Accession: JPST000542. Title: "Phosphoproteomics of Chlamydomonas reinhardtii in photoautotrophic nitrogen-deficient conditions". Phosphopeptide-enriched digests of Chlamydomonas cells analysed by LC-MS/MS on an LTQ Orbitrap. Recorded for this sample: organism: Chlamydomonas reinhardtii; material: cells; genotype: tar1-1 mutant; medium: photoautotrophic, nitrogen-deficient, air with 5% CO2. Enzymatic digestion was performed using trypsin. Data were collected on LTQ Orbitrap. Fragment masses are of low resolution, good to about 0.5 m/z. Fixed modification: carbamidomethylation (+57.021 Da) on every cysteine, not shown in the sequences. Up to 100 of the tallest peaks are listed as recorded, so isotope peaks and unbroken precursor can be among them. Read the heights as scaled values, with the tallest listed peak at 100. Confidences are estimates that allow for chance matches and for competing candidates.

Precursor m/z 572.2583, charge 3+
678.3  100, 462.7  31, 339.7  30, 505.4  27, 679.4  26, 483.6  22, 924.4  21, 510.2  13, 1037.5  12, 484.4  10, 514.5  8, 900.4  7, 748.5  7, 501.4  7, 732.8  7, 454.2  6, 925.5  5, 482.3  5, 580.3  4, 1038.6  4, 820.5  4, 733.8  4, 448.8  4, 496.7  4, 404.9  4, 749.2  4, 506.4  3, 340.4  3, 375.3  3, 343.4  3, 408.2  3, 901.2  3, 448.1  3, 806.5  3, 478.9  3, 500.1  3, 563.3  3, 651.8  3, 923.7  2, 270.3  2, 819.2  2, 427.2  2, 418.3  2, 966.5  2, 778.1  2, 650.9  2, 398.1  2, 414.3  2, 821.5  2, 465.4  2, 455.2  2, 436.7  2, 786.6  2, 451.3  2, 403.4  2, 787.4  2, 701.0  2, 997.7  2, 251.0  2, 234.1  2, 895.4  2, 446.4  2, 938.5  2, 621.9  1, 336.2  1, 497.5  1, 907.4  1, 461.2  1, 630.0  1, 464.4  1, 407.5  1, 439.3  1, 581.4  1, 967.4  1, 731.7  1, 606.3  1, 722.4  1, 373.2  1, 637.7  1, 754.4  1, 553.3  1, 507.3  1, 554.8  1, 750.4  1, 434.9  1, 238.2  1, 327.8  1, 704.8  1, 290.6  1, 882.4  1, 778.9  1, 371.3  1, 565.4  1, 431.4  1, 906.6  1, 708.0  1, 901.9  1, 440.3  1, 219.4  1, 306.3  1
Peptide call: LHPGDEVM[+15.9949]AAPAS[+79.9663]PAR
Reliability: 0.99
Modified residues: oxidation on M8 and phosphorylation on S13; Calculated monoisotopic mass: 1713.7546 Da; Precursor mass error: -0.9 ppm; Matched intensity: 48%; Backbone bonds with an ion: 7 of 15
Labelled peaks:
  343.4 y3
  510.2 y4
  678.3 y6
  339.7 y6++
  820.5 y8
  732.8 y14++
  748.5 b7
  966.5 b9
  483.6 b9++
  1037.5 b10
  563.3 y5-H2O
  580.3 y6-H3PO4
  581.4 y6-H3PO4 iso1
  679.4 y6 iso1
  821.5 y8 iso1
  1038.6 b10 iso1